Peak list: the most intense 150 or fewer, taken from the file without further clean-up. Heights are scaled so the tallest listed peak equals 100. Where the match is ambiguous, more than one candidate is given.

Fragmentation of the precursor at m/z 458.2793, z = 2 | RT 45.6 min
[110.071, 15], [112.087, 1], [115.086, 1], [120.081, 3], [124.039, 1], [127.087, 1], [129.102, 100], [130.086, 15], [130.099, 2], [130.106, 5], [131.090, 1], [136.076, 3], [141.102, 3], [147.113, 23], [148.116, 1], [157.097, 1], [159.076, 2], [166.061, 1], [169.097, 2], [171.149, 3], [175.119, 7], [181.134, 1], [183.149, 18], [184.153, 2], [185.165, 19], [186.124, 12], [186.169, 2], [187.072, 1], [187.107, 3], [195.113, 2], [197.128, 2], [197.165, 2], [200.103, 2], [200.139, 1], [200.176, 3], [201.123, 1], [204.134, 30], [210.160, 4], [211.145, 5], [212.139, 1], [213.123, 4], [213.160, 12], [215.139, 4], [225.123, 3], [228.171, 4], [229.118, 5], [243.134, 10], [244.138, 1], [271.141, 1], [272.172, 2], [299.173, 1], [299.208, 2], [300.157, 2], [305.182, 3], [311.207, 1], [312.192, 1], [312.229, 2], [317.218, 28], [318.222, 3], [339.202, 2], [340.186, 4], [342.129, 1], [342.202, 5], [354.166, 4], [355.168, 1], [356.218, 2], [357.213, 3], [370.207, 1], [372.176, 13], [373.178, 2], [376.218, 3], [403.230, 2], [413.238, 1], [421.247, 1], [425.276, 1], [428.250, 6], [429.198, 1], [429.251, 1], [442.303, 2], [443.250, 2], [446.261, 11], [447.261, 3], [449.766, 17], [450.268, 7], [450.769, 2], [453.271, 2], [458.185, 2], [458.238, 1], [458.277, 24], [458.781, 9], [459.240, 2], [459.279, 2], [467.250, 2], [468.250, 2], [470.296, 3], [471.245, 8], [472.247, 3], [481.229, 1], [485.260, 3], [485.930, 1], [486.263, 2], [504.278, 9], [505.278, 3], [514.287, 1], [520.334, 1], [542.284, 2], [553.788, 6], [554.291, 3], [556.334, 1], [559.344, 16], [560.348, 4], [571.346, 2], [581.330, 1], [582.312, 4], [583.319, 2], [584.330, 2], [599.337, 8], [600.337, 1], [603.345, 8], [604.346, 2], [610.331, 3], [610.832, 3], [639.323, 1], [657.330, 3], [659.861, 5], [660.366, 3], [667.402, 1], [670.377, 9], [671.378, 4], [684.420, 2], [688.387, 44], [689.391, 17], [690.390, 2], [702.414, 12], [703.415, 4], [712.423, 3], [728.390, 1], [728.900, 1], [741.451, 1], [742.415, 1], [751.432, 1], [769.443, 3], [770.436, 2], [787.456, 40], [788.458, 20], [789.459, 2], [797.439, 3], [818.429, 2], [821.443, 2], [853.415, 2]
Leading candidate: KVELELGK
Confidence: very strong
Other candidates: nothing close
Cleavages seen: 7 of 7; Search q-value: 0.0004; Order not fixed by the main ion series: none
Fragment assignments:
y1	147.113
y2	204.134
y3	317.218
y4	446.261
y5	559.344
y6	688.387
y7	787.456
b2	228.171
b3	357.213
b4	470.296
b5	599.337
b6	712.423
b7	769.443
y1-H2O	129.102
y1-NH3	130.086
y2-H2O	186.124
y2-NH3	187.107
y3-H2O	299.208
y4-H2O	428.250
y6-H2O	670.377
y7-NH3	770.436
b2-H2O	210.160
b2-NH3	211.145
b3-H2O	339.202
b3-NH3	340.186
b4-NH3	453.271
b5-H2O	581.330
b5-NH3	582.312
b7-H2O	751.432
b7-H2O++	376.218
a2	200.176
a4	442.303
a5	571.346
a7	741.451
p-NH3++	449.766
p++	458.277
internal-VE-CO	201.123
internal-EL-CO	215.139
internal-EL-H2O	225.123
internal-VE	229.118
internal-EL	243.134
internal-ELG	300.157
internal-VEL	342.202
internal-ELE-H2O	354.166
internal-LEL	356.218
internal-ELE	372.176
internal-LELG	413.238
internal-VELE	471.245
internal-ELEL	485.260
y1-H2O iso1	130.106
y1-NH3 iso1	131.090
y1 iso1	148.116
internal-EL iso1	244.138
y3 iso1	318.222
internal-ELE-H2O iso1	355.168
internal-ELE iso1	373.178
y4-H2O iso1	429.251
y4 iso1	447.261
p-NH3++ iso1	450.268
p-NH3++ iso2	450.769
p++ iso1	458.781
p++ iso2	459.279
internal-VELE iso1	472.247
internal-ELEL iso1	486.263
y5 iso1	560.348
b5-NH3 iso1	583.319
b5 iso1	600.337
y6-H2O iso1	671.378
y6 iso1	689.391
y6 iso2	690.390
y7 iso1	788.458
y7 iso2	789.459
Apparently also in the isolation window: VIVVGAAASK (2+, m/z 457.79): b2 213.160, y3 305.182, b3 312.229, y6 504.278, y7 603.345, y8 702.414

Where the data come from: The protein sample was treated with trypsin for digestion. These are HCD spectra acquired on Orbitrap Exploris 480.